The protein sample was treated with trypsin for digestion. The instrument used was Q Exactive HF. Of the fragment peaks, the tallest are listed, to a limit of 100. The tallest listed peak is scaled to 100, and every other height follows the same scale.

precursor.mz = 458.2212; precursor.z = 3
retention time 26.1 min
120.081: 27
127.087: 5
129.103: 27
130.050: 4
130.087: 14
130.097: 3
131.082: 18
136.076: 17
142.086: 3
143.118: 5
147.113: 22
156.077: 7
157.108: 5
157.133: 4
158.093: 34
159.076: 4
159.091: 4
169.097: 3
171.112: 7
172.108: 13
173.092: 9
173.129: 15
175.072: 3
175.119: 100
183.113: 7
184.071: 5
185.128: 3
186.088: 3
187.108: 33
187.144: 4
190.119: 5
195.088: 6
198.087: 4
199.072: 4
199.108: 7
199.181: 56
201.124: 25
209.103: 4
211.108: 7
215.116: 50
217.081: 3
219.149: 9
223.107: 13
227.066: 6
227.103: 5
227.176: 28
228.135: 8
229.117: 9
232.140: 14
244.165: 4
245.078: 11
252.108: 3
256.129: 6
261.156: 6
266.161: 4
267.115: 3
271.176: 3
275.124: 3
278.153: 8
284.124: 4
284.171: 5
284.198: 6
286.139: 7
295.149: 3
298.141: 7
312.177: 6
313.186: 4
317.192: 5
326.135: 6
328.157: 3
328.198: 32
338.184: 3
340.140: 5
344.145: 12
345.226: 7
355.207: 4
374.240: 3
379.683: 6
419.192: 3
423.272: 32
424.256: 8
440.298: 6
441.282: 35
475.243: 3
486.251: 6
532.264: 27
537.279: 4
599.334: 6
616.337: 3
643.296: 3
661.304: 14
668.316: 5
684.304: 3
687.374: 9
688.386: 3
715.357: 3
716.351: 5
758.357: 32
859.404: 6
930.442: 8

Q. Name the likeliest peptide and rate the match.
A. VEDVATPEGYHR
Est. probability: 99%

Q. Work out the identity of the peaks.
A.
| m/z | ion |
|---|---|
| 175.119 | y1 |
| 158.093 | y1-NH3 |
| 758.357 | y6 |
| 532.264 | y4 |
| 201.124 | a2 |
| 136.076 | imm Y |
| 661.304 | y5 |
| 344.145 | b3 |
| 229.117 | b2 |
| 930.442 | y8 |
| 286.139 | int. DVA |
| 211.108 | b2-H2O |
| 326.135 | b3-H2O |
| 312.177 | y2 |
| 379.683 | y6^2 |
| 859.404 | y7 |
| 157.108 | y1-H2O |
| 284.124 | int. PEG |
| 295.149 | y2-NH3 |
| 643.296 | y5-H2O |
| 475.243 | y3 |

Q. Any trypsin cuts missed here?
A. No site was missed.

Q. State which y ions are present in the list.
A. y1, y2, y3, y4, y5, y6, y7 and y8.